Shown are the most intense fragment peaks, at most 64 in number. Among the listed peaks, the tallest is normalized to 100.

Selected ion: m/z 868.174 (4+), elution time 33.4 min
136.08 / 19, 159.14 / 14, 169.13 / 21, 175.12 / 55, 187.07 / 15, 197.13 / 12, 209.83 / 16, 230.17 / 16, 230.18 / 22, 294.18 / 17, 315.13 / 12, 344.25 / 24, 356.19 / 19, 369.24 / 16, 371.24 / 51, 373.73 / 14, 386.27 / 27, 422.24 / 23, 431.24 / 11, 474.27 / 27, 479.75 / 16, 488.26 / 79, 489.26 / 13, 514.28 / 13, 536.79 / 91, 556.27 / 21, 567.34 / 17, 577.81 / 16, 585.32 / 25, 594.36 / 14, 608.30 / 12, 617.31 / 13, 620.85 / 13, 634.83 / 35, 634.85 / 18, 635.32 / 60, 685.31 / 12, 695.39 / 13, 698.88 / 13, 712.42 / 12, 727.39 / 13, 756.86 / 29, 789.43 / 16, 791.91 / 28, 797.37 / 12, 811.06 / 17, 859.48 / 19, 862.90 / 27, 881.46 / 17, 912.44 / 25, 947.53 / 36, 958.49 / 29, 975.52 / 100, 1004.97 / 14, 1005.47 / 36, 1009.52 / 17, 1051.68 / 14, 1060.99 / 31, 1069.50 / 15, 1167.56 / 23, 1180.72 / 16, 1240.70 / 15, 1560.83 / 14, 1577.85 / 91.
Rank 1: (tmt)-RPQYSNPPVQGEVM(ox)EGADN(deam)QGAGEQGRPVR
Assignment confidence: very likely, 90%
Alternatives: (tmt)-RPQYSNPPVQGEVM(ox)EGADNQ(deam)GAGEQGRPVR - long shot, 5%
These differ only in where the modification sits.
Molecular formula: C141[13C]4H230N45[15N]O51S; Calculated monoisotopic mass: 3468.6643 Da; Backbone bonds with an ion: 15 of 29; Taxon: Homo sapiens
Fragment assignments for the leading candidate:
- y1+, 175.12
- y3+, 371.24
- y6+, 712.42
- y11++, 577.81
- y12++, 635.32
- y15++, 756.86
- b1+, 386.27
- b5++, 431.24
- b6+, 975.52
- b6++, 488.26
- b7++, 536.79
- b8++, 585.32
- b9++, 634.85
- b10++, 698.88
- b11++, 727.39
- b12++, 791.91
- y5-NH3+, 567.34
- y6-NH3+, 695.39
- y8-NH3+, 881.46
- y10-NH3+, 1009.52
- b3-NH3+, 594.36
- b5-H2O++, 422.24
- b6-NH3+, 958.49
- b6-NH3++, 479.75
- a6+, 947.53
- int(PV-CO), 169.13
- int(GE), 187.07
- int(PV), 197.13
- int(PPV), 294.18
- int(QGE), 315.13
- int(PPVQGE), 608.30
- imm Y, 136.08
- tag ion, 230.17

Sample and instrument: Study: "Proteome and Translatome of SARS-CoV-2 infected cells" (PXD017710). Sampled organism(s): Homo sapiens. Sample details: run type: fraction series; material: cells; fraction: 2. The protease here was trypsin. The spectra come from Q Exactive HF, and fragmentation was by HCD.